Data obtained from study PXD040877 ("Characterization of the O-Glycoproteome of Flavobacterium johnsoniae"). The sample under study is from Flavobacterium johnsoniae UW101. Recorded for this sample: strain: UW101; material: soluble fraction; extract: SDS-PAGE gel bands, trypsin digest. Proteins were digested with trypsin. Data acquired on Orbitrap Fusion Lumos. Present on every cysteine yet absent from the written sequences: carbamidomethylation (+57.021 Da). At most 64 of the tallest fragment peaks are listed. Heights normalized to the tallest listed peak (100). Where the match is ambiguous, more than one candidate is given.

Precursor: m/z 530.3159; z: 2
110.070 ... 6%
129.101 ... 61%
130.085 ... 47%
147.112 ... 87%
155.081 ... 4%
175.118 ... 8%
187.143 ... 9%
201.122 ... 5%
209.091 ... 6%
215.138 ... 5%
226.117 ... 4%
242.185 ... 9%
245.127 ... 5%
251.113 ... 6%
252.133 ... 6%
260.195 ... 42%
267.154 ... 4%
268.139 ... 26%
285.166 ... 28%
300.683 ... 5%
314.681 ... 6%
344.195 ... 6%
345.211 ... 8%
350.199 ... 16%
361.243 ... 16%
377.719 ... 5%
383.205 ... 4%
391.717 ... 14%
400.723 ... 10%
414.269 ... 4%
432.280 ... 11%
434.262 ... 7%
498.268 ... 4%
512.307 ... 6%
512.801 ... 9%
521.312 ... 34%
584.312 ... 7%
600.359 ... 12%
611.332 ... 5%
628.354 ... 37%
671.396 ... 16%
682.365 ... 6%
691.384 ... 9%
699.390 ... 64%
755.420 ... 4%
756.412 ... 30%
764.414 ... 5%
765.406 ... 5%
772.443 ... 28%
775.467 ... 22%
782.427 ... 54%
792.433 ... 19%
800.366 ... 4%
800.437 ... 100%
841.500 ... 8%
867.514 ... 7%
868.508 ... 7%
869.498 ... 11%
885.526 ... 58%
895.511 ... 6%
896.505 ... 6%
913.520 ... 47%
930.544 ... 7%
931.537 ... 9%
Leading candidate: QRPFVATLK [0.99]
Theoretical neutral mass: 1058.6237 Da
Mass error: -6.1 ppm
Intensity explained: 79%
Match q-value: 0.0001
Source protein: Hypothetical lipoprotein (Fjoh_2679, A5FGG2)
Location: 70-78
Species: Flavobacterium johnsoniae
Explained peaks:
  147.112 y1
  260.195 y2
  361.243 y3
  432.280 y4
  775.467 y7
  285.166 b2
  628.354 b5
  314.681 b5++
  699.390 b6
  350.199 b6++
  800.437 b7
  400.723 b7++
  913.520 b8
  129.101 y1-H2O
  130.085 y1-NH3
  242.185 y2-H2O
  414.269 y4-H2O
  267.154 b2-H2O
  268.139 b2-NH3
  611.332 b5-NH3
  682.365 b6-NH3
  782.427 b7-H2O
  391.717 b7-H2O++
  895.511 b8-H2O
  600.359 a5
  671.396 a6
  772.443 a7
  885.526 a8
  521.312 precursor-H2O++
  187.143 TL-CO internal
  215.138 TL internal
  245.127 PF internal
  344.195 PFV internal